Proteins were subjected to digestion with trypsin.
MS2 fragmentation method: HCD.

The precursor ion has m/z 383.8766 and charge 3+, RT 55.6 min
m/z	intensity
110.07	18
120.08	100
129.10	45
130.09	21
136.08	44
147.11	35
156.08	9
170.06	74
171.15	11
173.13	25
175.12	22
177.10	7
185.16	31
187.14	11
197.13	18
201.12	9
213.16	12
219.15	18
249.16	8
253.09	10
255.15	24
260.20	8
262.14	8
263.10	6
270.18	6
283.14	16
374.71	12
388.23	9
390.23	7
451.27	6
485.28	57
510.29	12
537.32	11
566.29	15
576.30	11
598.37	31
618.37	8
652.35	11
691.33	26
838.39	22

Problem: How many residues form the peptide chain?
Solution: Peptide length = 10 residues.

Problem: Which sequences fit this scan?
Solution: LVVFDADKDK [99%]

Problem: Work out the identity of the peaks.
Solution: 120.08 Imm-F, 129.10 y1-H2O, 130.09 y1-NH3, 147.11 y1, 185.16 a2, 213.16 b2, 262.14 y2, 390.23 y3, 576.30 y5, 691.33 y6, 838.39 y7

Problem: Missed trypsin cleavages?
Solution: Yes; the enzyme missed 1, after K8.

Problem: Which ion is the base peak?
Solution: m/z 120.08, ion Imm-F, the immonium ion of phenylalanine.

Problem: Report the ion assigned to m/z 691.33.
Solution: Peak at m/z 691.33, assigned y6: the last 6 residues (DADKDK), charge 1+.